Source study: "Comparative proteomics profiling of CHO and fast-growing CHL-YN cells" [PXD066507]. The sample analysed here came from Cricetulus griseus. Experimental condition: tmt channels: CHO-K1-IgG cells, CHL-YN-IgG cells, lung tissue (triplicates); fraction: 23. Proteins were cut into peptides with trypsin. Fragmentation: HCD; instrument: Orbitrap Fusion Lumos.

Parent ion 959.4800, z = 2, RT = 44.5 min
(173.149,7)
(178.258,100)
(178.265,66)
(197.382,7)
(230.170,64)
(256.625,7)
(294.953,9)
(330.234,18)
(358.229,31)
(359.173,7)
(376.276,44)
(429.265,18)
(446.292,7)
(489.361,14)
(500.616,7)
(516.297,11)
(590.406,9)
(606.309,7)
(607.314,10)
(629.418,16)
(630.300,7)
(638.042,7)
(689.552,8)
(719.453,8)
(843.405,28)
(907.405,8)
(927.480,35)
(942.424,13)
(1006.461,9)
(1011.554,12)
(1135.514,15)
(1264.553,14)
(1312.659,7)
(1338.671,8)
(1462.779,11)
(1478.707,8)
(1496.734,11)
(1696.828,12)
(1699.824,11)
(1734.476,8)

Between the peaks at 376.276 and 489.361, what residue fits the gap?
The gap amounts to 113.085; the matching residue is leucine or isoleucine (L/I) at residue mass 113.084.

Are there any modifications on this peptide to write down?
Yes. Modification(s): a TMT 6/10/11-plex tag on the N-terminus, oxidation on M4 and a TMT 6/10/11-plex tag on K12.

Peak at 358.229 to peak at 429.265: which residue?
A difference of 71.036 is observed; it matches alanine (A), residue mass 71.037.

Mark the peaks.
[(376.276, "y1 +K[+229.1629]"), (489.361, "y2 +I"), (590.406, "y3 +T"), (719.453, "y4 +E"), (1011.554, "y6 +YE"), (358.229, "b1 +[+229.1629]-Q"), (429.265, "b2 +A"), (516.297, "b3 +S"), (907.405, "b6 +M[+15.9949]ED"), (1338.671, "y9-CH4SO"), (1496.734, "y11-CH4SO"), (843.405, "b6-CH4SO"), (1135.514, "b8-CH4SO"), (1264.553, "b9-CH4SO"), (330.234, "a1"), (927.480, "precursor-CH4SO 2+"), (230.170, "tag ion")]

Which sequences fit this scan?
[+229.1629]-QASM[+15.9949]EDYEETIK[+229.1629] 0.99

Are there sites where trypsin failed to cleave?
Zero.

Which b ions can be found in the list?
b1, b2, b3 and b6.

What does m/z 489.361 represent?
The peak at m/z 489.361 belongs to y2, i.e. the last 2 residues (IK), charge 1+.

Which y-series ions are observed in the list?
y1, y2, y3, y4 and y6.